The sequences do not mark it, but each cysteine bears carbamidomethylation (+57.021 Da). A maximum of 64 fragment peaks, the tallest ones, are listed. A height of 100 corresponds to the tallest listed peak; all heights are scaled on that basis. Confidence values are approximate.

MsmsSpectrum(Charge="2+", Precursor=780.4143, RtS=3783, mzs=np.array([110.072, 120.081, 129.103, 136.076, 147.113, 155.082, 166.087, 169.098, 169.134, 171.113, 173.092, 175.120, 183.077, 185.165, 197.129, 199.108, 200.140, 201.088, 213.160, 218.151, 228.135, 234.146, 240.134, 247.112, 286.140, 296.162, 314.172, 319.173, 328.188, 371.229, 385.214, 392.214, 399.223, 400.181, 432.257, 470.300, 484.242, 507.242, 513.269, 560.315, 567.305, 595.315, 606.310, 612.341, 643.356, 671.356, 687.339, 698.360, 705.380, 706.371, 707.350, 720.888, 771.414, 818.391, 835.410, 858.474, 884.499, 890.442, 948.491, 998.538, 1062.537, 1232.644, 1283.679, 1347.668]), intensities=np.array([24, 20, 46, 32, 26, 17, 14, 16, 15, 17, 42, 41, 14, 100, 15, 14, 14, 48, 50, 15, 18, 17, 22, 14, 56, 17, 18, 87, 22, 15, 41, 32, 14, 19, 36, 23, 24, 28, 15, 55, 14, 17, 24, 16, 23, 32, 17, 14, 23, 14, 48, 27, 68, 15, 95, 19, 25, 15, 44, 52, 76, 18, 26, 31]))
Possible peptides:
1. VLDGLNIQM[Oxidation]GAIGSR (firm)
PTMs: oxidation on M9
Elemental formula: C65H114N20O22S
Monoisotopic mass: 1558.8137 Da
Share of listed intensity explained: 57%
Backbone bonds with an ion: 10 of 14
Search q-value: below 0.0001
Order not fixed by the main ion series: V1-L2, G4-L5, G10-A11, G13-S14
Matched peaks:
171.11 → internal GL
175.12 → y1
185.17 → a2
200.14 → internal LN-CO
213.16 → b2
228.14 → internal LN
286.14 → internal LDG
319.17 → y3
328.19 → b3
399.22 → internal LDGL
400.18 → internal DGLN
432.26 → y4
560.32 → y6
595.32 → b6-NH3
612.34 → b6
643.36 → y7-CH4SO
707.35 → y7
771.41 → precursor-H2O²⁺
818.39 → y8-NH3
835.41 → y8
884.50 → y9-CH4SO
948.49 → y9
998.54 → y10-CH4SO
1062.54 → y10
1232.64 → y12
1283.68 → y13-CH4SO
1347.67 → y13
Probable second peptide in the scan: EALM[Oxidation]TTVHAMTATQMVVDGTSK/3 at m/z 780.04, with y1 147.11, b2 201.09, y2 234.15, b3 314.17, y4 392.21, y5 507.24, y6 606.31, y7 705.38

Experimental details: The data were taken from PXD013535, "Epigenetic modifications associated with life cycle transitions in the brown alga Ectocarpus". The origin of the sample is Ectocarpus siliculosus. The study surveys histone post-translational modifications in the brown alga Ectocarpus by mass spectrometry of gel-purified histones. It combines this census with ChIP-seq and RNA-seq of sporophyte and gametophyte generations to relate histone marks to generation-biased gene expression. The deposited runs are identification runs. Recorded for this sample: strain: Ec32; material: histones from isolated nuclei; extract: acid-extracted histones, SDS-PAGE gel band, protease digest. Proteolytic enzyme: trypsin. Which instrument and fragmentation? Q Exactive HF-X and HCD.